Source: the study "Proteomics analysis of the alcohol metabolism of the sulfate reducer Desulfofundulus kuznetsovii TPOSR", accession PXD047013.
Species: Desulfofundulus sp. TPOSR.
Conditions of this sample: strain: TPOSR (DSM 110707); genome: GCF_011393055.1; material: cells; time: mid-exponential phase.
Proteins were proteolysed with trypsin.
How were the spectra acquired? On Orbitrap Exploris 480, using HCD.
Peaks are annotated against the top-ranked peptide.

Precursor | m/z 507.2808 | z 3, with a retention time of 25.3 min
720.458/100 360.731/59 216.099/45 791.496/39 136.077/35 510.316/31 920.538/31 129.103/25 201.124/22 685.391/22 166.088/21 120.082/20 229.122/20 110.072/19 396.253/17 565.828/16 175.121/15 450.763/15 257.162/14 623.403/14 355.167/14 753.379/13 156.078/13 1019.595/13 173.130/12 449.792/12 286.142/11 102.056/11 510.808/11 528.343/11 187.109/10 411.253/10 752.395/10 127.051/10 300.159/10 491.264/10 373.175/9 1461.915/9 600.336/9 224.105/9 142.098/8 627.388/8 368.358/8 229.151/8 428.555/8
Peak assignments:
156.078	y_1
411.253	y_3
510.316	y_4
623.403	y_5
720.458	y_6
360.731	y_6++
791.496	y_7
396.253	y_7++
920.538	y_8
286.142	b_3
373.175	b_4
565.828	y_10-NH3++
355.167	b_4-H2O
173.130	internal-LS-CO
201.124	internal-LS
216.099	internal-SQ
229.122	internal-DL
300.159	internal-VEA
102.056	imm E
110.072	imm H
Suggested sequence: GDLSQVEAPLVRVH, confident
Calculated monoisotopic mass: 1518.8154 Da | Error: +3.4 ppm | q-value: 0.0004 | Residues the ladder does not order: G1-L3, Q5-V6, R12-V13